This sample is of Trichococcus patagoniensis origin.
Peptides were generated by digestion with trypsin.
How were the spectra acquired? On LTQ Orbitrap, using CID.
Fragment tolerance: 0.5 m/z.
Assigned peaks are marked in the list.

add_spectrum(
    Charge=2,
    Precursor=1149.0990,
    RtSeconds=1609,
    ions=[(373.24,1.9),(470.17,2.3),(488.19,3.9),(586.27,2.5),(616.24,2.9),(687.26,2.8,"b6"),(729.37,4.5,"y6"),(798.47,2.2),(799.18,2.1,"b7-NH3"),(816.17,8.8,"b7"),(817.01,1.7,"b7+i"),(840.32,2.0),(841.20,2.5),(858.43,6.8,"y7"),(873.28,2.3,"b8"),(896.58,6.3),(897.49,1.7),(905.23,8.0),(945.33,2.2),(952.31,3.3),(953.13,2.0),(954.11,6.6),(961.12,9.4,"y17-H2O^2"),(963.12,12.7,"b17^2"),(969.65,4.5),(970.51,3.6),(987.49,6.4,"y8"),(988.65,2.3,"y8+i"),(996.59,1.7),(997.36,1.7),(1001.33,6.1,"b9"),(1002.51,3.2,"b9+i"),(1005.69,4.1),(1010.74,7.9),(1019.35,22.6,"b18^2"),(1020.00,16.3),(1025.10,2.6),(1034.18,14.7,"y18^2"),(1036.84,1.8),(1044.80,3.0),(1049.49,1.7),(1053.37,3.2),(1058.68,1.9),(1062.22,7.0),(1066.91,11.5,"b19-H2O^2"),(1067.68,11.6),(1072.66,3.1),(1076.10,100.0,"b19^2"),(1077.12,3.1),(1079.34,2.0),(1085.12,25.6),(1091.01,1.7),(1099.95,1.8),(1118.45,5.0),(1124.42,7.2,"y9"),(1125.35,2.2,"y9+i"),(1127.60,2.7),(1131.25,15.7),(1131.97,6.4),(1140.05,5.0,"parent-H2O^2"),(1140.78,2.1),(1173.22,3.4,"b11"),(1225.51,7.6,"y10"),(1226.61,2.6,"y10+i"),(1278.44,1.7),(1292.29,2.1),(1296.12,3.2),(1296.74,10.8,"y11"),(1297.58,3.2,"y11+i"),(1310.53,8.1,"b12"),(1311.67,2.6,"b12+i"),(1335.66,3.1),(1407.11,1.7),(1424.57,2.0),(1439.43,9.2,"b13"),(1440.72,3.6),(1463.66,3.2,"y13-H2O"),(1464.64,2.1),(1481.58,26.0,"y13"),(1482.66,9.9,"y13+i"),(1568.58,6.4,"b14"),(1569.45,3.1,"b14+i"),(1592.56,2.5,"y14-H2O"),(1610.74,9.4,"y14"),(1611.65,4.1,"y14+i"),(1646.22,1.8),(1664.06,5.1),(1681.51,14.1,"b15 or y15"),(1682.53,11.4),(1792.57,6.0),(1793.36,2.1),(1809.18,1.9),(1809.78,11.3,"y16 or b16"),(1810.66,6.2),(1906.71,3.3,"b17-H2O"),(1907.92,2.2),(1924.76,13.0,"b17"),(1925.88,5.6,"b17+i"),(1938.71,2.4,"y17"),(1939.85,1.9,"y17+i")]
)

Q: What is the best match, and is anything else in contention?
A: VMKEQAEGQATHEELKDLLK [99%]

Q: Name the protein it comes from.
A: Argininosuccinate synthase (argG, A0A2T5IMJ8), residues 400 to 419.

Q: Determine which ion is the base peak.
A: m/z: 1076.10 | Ion: b19^2 | Description: the first 19 residues (VMKEQAEGQATHEELKDLL), charge 2+